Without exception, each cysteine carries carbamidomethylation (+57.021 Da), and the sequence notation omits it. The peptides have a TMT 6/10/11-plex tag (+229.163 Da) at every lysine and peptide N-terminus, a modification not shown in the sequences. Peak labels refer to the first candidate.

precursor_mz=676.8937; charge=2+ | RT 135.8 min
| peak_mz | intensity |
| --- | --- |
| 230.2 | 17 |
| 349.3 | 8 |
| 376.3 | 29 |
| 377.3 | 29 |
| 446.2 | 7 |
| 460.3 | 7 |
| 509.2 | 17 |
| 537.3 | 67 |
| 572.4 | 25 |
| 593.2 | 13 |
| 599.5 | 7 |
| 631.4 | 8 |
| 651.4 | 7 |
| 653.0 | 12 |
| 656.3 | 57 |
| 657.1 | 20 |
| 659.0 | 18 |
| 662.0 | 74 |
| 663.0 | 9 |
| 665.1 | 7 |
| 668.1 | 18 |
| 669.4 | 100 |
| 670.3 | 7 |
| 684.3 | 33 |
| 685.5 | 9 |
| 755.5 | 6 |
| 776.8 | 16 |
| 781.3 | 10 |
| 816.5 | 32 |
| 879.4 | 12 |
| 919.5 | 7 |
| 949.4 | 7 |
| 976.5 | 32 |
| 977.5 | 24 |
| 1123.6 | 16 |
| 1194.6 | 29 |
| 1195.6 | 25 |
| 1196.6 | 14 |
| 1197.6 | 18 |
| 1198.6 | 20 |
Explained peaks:
376.3 y1
572.4 y3
669.4 y4
816.5 y5
976.5 y6
377.3 b1
537.3 b2
684.3 b3
781.3 b4
651.4 y4-H2O
349.3 a1
509.2 a2
656.3 a3
949.4 a6
668.1 prec-H2O(2+)
670.3 y4 isotope
685.5 b3 isotope
Putative peptide: FCFPPVK
Est. probability: 0.99
Modifications: only the fixed ones
Formula: C60[13C]8H103N11[15N]2O13S
Calculated mass: 1351.7728 Da
Cleavages seen: 5 of 6
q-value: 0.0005
From protein: Bifunctional UDP-N-acetylglucosamine 2-epimerase/N-acetylmannosamine kinase (GNE, Q9Y223)
Precursor neutral mass: 1351.773 Da
Residues whose order the peaks leave open: P5-V6

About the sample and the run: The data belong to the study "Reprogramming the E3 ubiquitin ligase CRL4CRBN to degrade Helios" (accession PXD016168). Sampled organism(s): Homo sapiens. Recorded for this sample: run type: fraction series; strain: Jurkat; material: cells; health: T-cell acute lymphoblastic leukemia cell line; time: 4 hours; tmt channels: vehicle (DMSO) x3, ALV1 1 µM, ALV2 1 µM; fraction: 4. The protease used was trypsin. MS instrument: Orbitrap Fusion Lumos | fragmentation: CID. Low-resolution MS/MS; allow 0.5 m/z on fragment masses.